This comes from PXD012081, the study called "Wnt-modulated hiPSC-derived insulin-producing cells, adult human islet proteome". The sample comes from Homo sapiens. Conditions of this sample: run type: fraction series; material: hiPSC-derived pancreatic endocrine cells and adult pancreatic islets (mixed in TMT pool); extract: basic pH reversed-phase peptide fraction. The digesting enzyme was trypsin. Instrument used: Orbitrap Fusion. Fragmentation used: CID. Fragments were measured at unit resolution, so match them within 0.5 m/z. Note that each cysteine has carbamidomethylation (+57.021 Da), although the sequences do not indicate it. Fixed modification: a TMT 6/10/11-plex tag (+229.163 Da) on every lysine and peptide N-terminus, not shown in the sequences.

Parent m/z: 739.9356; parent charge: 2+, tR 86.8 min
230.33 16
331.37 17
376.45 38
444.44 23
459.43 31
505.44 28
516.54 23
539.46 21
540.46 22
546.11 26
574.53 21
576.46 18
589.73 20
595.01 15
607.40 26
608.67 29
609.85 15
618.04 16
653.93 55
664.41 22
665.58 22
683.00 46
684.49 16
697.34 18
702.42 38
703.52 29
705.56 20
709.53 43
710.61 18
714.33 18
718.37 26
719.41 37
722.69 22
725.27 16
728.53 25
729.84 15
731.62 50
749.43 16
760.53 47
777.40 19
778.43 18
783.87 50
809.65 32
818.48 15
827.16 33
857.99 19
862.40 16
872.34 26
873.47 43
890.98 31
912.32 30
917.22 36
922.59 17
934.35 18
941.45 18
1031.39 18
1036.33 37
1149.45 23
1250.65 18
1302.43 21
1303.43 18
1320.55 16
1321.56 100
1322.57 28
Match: TLYGIYYK
Chance of being right: 90%
Mods: only the fixed ones | Elemental formula: C67[13C]8H113N11[15N]2O17 | Calculated monoisotopic mass: 1477.8586 Da | Backbone bonds with an ion: 7 of 7 | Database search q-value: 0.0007 | From protein: Colipase (CLPS, P04118) | Precursor neutral mass: 1477.857 Da | Residues whose order the peaks leave open: none
Peak annotations: {"376.45": "y1", "539.46": "y2", "702.42": "y3", "872.34": "y5", "331.37": "b1", "444.44": "b2", "607.40": "b3", "664.41": "b4", "777.40": "b5", "684.49": "y3-H2O", "922.59": "b6-H2O"}